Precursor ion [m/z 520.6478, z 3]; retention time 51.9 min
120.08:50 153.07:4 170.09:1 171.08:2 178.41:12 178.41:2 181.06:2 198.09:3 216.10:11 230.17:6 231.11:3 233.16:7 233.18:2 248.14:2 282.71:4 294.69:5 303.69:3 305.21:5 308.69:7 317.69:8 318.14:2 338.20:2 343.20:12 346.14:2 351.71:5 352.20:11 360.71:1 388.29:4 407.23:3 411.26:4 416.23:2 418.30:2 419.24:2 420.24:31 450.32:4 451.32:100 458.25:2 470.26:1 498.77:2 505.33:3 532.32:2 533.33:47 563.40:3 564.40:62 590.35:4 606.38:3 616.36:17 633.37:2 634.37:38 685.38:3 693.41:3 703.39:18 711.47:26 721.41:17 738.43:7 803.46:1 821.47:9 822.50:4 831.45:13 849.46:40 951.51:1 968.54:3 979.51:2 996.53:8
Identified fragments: 451.32: y1 +K[TMTpro]; 564.40: y2 +L; 282.71: y2++; 711.47: y3 +F; 420.24: b1 +[TMTpro]-D; 533.33: b2 +L; 634.37: b3 +T; 721.41: b4 +S; 849.46: b5 +Q; 996.53: b6 +F; 822.50: y4-NH3; 616.36: b3-H2O; 703.39: b4-H2O; 831.45: b5-H2O; 979.51: b6-NH3; 505.33: a2; 606.38: a3; 693.41: a4; 821.47: a5; 968.54: a6; 198.09: int SQ-H2O; 216.10: int SQ; 120.08: Imm-F; 305.21: tag ion
First choice: [TMTpro]-DLTSQFLK[TMTpro] (confidence 0.99)
PTMs: a TMTpro tag on the N-terminus and a TMTpro tag on K8 | Molecular formula: C59[13C]14H120N12[15N]4O20 | Monoisotopic mass: 1558.9216 Da | Precursor mass error: -0.0 ppm | Bonds covered: 7 of 7 | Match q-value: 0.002 | Protein match: Protein Niban 1 (NIBAN1, Q9BZQ8) | Species: Homo sapiens | Observed mass: 1558.922 Da

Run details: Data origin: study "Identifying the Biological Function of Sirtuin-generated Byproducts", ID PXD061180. Origin (species): Homo sapiens. Recorded for this sample: strain: HCT116; material: cell lysate; extract: soluble fraction after 48-58 °C heat gradient; multiplexed treatments: water control, O-acetyl-ADP-ribose, ADP-ribose, nicotinamide, NAD, AMP (1 mM each). Proteins were proteolysed with trypsin. MS/MS on Orbitrap Fusion Lumos, fragmentation by HCD.